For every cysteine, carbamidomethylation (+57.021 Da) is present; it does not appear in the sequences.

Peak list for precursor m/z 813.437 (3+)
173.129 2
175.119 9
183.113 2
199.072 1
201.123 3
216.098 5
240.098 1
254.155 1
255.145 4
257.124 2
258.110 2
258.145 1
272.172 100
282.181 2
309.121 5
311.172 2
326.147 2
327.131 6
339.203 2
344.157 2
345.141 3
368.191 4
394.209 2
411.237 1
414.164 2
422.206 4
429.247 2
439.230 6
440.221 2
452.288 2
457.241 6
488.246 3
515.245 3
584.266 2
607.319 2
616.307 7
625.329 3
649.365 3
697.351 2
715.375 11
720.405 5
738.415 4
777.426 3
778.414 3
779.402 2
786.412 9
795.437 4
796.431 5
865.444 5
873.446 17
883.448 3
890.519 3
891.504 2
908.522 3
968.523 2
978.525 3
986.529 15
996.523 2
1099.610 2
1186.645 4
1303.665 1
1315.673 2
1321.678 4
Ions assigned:
- 175.119: y1 +R
- 272.172: y2 +P
- 488.246: y4 +TD
- 616.307: y5 +Q
- 715.375: y6 +V
- 786.412: y7 +A
- 873.446: y8 +S
- 986.529: y9 +L
- 1099.610: y10 +I
- 1186.645: y11 +S
- 257.124: b3 +QGA
- 344.157: b4 +S
- 457.241: b5 +L
- 625.329: b7 +PA
- 738.415: b8 +L
- 795.437: b9 +G
- 908.522: b10 +L
- 255.145: y2-17
- 968.523: y9-18
- 240.098: b3-17
- 326.147: b4-18
- 327.131: b4-17
- 439.230: b5-18
- 607.319: b7-18
- 720.405: b8-18
- 777.426: b9-18
- 778.414: b9-17
- 890.519: b10-18
- 978.525: b11-17
- 1321.678: b14-18
- 429.247: a5
- 173.129: internal-SL-28
- 183.113: internal-SL-18
- 201.123: internal-SL
- 216.098: internal-SQ
- 258.110: internal-QE
- 258.145: internal-GLS
- 282.181: internal-LPA
- 339.203: internal-PALG
- 345.141: internal-SQE
- 452.288: internal-PALGL
Suggested sequence: QGASLPALGLSQESILSAVQTDPR
Conf.: 99%
Modified residues: none | Molecular formula: C104H176N30O37 | Calculated monoisotopic mass: 2437.2813 Da | Intensity explained: 83% | Backbone bonds with an ion: 17 of 23 | Species: Toxoplasma gondii | Precursor neutral mass: 2437.289 Da | Residues the ladder does not order: Q1-A3, P6-A7, S11-E13, T21-D22

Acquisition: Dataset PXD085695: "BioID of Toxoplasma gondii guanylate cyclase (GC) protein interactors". Source organism: Toxoplasma gondii RH. Conditions of this sample: strain: RH; material: tachyzoites (purified from human foreskin fibroblasts); treatment: biotin 160 µM; time: 18 h; medium: D10 medium on human foreskin fibroblasts; extract: streptavidin pull-down of biotinylated proteins, on-bead trypsin digest. Proteolysis: trypsin. Acquisition instrument: Q Exactive.